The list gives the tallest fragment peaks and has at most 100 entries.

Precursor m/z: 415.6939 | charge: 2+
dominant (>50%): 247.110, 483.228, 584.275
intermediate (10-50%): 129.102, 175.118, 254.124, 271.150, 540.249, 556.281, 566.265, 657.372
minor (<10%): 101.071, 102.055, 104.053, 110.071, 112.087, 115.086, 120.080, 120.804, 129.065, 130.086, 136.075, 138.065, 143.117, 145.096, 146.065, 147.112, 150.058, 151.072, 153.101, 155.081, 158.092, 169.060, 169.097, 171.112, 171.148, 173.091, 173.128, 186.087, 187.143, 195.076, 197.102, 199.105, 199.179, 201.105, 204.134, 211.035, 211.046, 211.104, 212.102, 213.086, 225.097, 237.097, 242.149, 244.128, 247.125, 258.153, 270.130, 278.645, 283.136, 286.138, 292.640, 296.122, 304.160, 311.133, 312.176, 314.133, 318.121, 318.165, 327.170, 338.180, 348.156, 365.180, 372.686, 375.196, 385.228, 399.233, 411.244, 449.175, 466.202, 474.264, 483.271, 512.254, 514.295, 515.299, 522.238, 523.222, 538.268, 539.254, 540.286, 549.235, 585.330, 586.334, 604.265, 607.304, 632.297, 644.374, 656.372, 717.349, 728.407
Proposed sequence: NRPDTPM, probability 0.80
What each peak is:
247.11 → y2
483.23 → b4
584.28 → b5
566.27 → b5-H2O
271.15 → b2
556.28 → a5
254.12 → b2-NH3
199.11 → int. TP
466.20 → b4-NH3
314.13 → int. PDT
348.16 → y3
150.06 → y1
213.09 → int. PD
296.12 → int. PDT-H2O
171.11 → int. TP-CO
292.64 → b5 2+
112.09 → immonium R-NH3
104.05 → immonium M

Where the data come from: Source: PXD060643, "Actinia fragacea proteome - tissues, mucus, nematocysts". Taxon: Actinia fragacea. Proteins were proteolysed with trypsin. Tandem mass spectra were obtained on Q Exactive HF by means of HCD fragmentation.